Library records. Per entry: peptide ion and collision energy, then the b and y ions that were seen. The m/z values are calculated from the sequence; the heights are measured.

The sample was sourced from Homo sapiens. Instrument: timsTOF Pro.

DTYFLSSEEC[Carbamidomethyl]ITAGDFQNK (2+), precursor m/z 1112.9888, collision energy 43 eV
380.145, 47% "b3"
389.214, 64% "y3"
527.214, 100% "b4"
536.283, 58% "y4"
640.298, 57% "b5"
651.310, 23% "y5"
708.331, 44% "y6"
727.330, 61% "b6"
779.368, 22% "y7"
880.416, 36% "y8"
943.404, 42% "b8"
993.500, 17% "y9"
1072.447, 43% "b9"
1153.531, 31% "y10"

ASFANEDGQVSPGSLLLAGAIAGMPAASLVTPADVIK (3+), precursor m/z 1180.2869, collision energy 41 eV
359.265, 79% "y3"
642.382, 56% "y6"
706.895, 40% "y14^2+"
743.430, 100% "y7"
842.498, 40% "y8"
920.374, 48% "b9"
1106.475, 26% "b11"
1281.741, 8% "y13"
1412.782, 51% "y14"

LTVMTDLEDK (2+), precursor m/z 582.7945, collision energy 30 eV
391.182, 73% "y3"
445.248, 64% "b4"
504.266, 67% "y4"
619.293, 42% "y5"
720.341, 100% "y6"
851.382, 85% "y7"
950.450, 80% "y8"
1051.498, 88% "y9"

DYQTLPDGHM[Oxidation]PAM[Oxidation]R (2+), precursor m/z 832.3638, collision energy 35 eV
490.244, 65% "y4"
508.204, 100% "b4"
621.288, 36% "b5"
774.339, 39% "y6"
831.360, 58% "y7"
833.368, 71% "b7"
1043.440, 51% "y9"

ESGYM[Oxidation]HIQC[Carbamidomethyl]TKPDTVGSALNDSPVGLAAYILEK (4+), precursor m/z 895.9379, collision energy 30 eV
389.239, 60% "y3"
502.324, 48% "y4"
587.348, 71% "y11^2+"
630.864, 77% "y12^2+"
665.387, 62% "y5"
736.424, 56% "y6"
745.398, 40% "y14^2+"
807.461, 29% "y7"
832.856, 100% "b14^2+"
882.390, 14% "b15^2+"
920.545, 15% "y8"
977.567, 72% "y9"
989.935, 71% "b18^2+"
1046.477, 49% "b19^2+"
1076.635, 23% "y10"
1103.499, 29% "b20^2+"
1173.688, 36% "y11"
1204.528, 53% "b22^2+"
1260.720, 7% "y12"

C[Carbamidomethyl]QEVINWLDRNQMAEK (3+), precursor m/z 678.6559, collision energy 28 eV
276.155, 51% "y2"
496.235, 53% "y8^2+"
517.208, 51% "b4"
552.777, 60% "y9^2+"
630.292, 6% "b5"
645.817, 57% "y10^2+"
702.838, 50% "y11^2+"
744.334, 45% "b6"
759.380, 47% "y12^2+"
876.436, 29% "y7"
879.906, 41% "b14^2+"
930.414, 32% "b7"
937.465, 58% "y15^2+"
991.463, 100% "y8"
1104.547, 43% "y9"
1290.626, 37% "y10"

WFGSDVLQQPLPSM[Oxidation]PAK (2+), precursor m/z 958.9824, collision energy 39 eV
315.203, 59% "y3"
391.176, 55% "b3"
478.208, 90% "b4"
549.270, 80% "y5"
646.323, 100% "y6"
692.304, 53% "b6"
805.388, 92% "b7"
856.460, 47% "y8"
933.446, 21% "b8"
984.518, 76% "y9"

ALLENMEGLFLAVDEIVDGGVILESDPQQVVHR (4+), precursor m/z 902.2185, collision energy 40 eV
411.246, 70% "y3"
510.315, 40% "y4"
597.797, 100% "y10^2+"
672.339, 45% "b6"
817.436, 39% "y15^2+"
858.403, 20% "b8"
863.485, 85% "y7"
874.950, 58% "y16^2+"
924.484, 89% "y17^2+"
971.487, 67% "b9"
981.026, 52% "y18^2+"
1103.061, 90% "y20^2+"
1118.555, 47% "b10"

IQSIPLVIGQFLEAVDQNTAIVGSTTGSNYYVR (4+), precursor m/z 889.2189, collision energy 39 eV
329.182, 53% "b3"
437.251, 42% "y3"
442.266, 60% "b4"
652.318, 60% "y12^2+"
652.403, 50% "b6"
714.357, 40% "y5"
751.471, 65% "b7"
801.389, 52% "y6"
858.410, 41% "y7"
915.953, 28% "y17^2+"
959.458, 65% "y8"
1049.635, 60% "b10"
1060.506, 44% "y9"
1147.538, 69% "y10"
1196.704, 100% "b11"
1204.559, 75% "y11"
1303.628, 55% "y12"

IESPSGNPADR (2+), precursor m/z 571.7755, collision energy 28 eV
290.146, 25% "y2"
571.272, 55% "b6"
572.279, 100% "y5"
853.405, 54% "b9"
900.417, 14% "y9"
1029.460, 37% "y10"

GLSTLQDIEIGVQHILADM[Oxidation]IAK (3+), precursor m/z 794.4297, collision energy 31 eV
359.193, 65% "b4"
472.277, 30% "b5"
656.358, 100% "y12^2+"
664.333, 5% "y6"
712.900, 17% "y13^2+"
715.362, 32% "b7"
777.417, 26% "y7"
777.421, 37% "y14^2+"
891.477, 25% "y16^2+"
955.506, 41% "y17^2+"
957.489, 73% "b9"
1012.048, 27% "y18^2+"
1027.560, 43% "y9"
1062.572, 63% "y19^2+"

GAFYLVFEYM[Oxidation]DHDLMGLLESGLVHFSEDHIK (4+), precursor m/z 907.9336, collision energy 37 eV
276.134, 96% "b3"
321.166, 59% "y5^2+"
439.198, 50% "b4"
506.746, 47% "y8^2+"
512.283, 37% "y4"
552.282, 62% "b5"
641.325, 60% "y5"
651.350, 47% "b6"
684.849, 77% "y12^2+"
728.357, 34% "y6"
749.370, 35% "y13^2+"
798.419, 25% "b7"
805.912, 100% "y14^2+"
862.454, 34% "y15^2+"
875.426, 46% "y7"
890.965, 59% "y16^2+"
927.461, 28% "b8"
1012.485, 34% "y8"
1111.553, 26% "y9"
1281.659, 14% "y11"
1368.691, 41% "y12"

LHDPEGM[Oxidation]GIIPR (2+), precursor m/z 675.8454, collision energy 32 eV
251.150, 98% "b2"
272.172, 84% "y2"
366.177, 100% "b3"
985.514, 57% "y9"
1100.541, 73% "y10"

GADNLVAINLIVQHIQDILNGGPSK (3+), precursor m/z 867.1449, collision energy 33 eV
358.136, 36% "b4"
471.220, 33% "b5"
559.283, 16% "y6"
570.288, 33% "b6"
639.844, 20% "y12^2+"
641.325, 14% "b7"
672.367, 40% "y7"
753.407, 24% "y14^2+"
754.409, 26% "b8"
786.449, 21% "b15^2+"
850.478, 33% "b16^2+"
923.513, 50% "y17^2+"
980.055, 20% "y18^2+"
981.536, 27% "b10"
1015.573, 100% "y19^2+"
1028.537, 38% "y10"
1065.108, 33% "y20^2+"
1121.650, 42% "y21^2+"
1178.671, 19% "y22^2+"
1236.184, 28% "y23^2+"